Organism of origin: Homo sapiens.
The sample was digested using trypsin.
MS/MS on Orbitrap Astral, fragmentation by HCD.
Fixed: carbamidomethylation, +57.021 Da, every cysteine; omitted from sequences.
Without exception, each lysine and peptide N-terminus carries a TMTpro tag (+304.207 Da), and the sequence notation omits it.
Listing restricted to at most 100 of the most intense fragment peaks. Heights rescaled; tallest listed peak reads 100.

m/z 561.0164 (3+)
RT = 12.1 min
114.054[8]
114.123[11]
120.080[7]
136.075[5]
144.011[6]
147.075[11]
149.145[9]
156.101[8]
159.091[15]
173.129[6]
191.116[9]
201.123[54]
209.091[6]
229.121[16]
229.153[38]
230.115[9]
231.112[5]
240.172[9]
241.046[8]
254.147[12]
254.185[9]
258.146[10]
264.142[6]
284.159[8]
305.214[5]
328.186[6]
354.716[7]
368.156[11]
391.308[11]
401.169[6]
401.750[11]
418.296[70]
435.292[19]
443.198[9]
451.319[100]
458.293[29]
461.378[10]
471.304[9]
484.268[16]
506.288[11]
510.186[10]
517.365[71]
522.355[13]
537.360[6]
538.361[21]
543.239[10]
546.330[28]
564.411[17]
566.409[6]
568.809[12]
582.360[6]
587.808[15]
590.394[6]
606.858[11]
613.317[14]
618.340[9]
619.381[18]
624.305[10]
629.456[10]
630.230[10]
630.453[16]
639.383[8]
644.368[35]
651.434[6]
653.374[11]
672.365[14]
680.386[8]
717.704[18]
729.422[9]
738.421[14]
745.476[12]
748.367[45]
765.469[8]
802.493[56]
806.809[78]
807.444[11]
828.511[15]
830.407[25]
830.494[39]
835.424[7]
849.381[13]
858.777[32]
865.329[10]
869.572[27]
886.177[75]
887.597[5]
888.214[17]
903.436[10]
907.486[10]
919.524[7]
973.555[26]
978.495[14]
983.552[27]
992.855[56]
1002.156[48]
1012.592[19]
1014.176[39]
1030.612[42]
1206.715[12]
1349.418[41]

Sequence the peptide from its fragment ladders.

The neutral mass calculated from the precursor m/z 561.0164 and charge 3+ is 1680.027 Da.

With water plus a proton (19.018) as the starting point, the y ladder from the C-terminus reads:
y1 451.319: +432.301 = K(+304.21)
y2 538.361: +87.042 = S
y3 651.434: +113.073 = L/I
Interval from the last y ion to the full peptide (MH+): 1029.60 = unidentified residues

b ladder from the N-terminus, baseline proton = 1.007:
b1 418.296: +417.289 = L/I with the terminal +304.21
b2 517.365: +99.069 = V
b3 630.453: +113.088 = L/I
b4 745.476: +115.023 = D
b5 802.493: +57.017 = G
b7 1030.612: +228.119 = a gap, perhaps D + L/I, or E + V
Subtracting water and the last b ion from MH+: 632.41 = unidentified residues

Combined: LVLDG<228.119>LSK. These steps give only the mass of each gap. L stands for leucine or isoleucine, which have the same mass.

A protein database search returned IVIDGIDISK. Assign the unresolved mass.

228.119 = ID (calculated 228.111)
The whole peptide comes to 1680.032 Da, against 1680.027 measured.

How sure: almost certain, 99%
Assignments:
451.319	y1
538.361	y2
651.434	y3
418.296	b1
517.365	b2
630.453	b3
745.476	b4
802.493	b5
1030.612	b7
919.524	y6-NH3
1012.592	b7-H2O
328.186	int(VID)
401.169	int(DGID)
305.214	tag ion